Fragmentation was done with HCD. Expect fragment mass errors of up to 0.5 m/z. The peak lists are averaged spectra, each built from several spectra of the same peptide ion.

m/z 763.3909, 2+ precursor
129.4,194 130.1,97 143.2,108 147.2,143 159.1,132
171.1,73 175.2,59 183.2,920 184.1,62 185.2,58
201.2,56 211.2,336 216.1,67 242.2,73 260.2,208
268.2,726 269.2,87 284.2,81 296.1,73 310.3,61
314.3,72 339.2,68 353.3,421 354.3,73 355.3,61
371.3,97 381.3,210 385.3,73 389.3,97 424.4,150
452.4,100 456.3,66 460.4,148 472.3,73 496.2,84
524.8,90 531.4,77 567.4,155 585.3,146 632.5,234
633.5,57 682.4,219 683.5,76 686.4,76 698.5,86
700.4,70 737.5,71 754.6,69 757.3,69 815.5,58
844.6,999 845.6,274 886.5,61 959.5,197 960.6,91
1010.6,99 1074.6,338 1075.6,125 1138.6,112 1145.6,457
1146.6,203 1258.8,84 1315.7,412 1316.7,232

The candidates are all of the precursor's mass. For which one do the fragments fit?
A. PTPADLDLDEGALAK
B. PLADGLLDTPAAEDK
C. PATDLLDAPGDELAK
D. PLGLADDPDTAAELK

Selected: D, PLGLADDPDTAAELK. Matches (b and y ions) = 2 for A, 5 for B, 4 for C and 18 for D.

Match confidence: 99%
What each peak is:
mz,ion
844.6,y8
183.2,a2
268.2,b3
1145.6,y11
353.3,a4
1315.7,y13
1074.6,y10
211.2,b2
845.6,y8 isotope
632.5,y6
1316.7,y13 isotope
682.4,b7
381.3,b4
260.2,y2
1146.6,y11 isotope
959.5,y9
567.4,b6
424.4,a5
460.4,y4
147.2,y1
1075.6,y10 isotope
452.4,b5
389.3,y3
371.3,y3-H2O
960.6,y9 isotope
1258.8,y12
531.4,y5
683.5,b7 isotope
242.2,y2-H2O
754.6,parent-H2O^2
633.5,y6 isotope